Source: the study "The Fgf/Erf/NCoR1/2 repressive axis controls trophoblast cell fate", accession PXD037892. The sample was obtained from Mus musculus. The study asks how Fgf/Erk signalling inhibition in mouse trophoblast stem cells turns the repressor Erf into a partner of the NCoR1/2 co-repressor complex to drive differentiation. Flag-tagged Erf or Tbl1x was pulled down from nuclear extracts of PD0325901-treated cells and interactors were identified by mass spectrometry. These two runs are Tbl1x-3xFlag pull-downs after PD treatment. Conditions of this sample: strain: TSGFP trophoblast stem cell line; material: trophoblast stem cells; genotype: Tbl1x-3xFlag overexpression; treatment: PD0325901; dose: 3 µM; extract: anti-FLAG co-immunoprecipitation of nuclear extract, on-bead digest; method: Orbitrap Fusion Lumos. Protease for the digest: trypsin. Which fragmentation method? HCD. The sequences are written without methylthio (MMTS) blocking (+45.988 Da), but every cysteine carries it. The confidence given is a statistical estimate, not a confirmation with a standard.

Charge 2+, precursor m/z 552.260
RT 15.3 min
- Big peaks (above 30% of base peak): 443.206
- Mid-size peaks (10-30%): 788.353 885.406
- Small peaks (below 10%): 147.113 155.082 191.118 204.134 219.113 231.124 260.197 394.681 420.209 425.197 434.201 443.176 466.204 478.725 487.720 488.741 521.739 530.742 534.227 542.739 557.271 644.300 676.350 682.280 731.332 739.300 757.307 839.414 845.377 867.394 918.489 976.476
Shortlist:
- FAPGSSHSEGK, 99%
Modified residues: none
Elemental formula: C47H70N14O17
Cleavages seen: 9 of 10
Residues the ladder does not order: S8-E9
Assignments: y1 at 147.113, int. PG at 155.082, a2 at 191.118, y2 at 204.134, b2 at 219.113, y8++ at 394.681, y4 at 420.209, y9-H2O++ at 434.201, y9++ at 443.206, int. PGSSH at 466.204, y10++ at 478.725, y5 at 557.271, y6 at 644.300, y7 at 731.332, y8 at 788.353, y9-H2O at 867.394, y9 at 885.406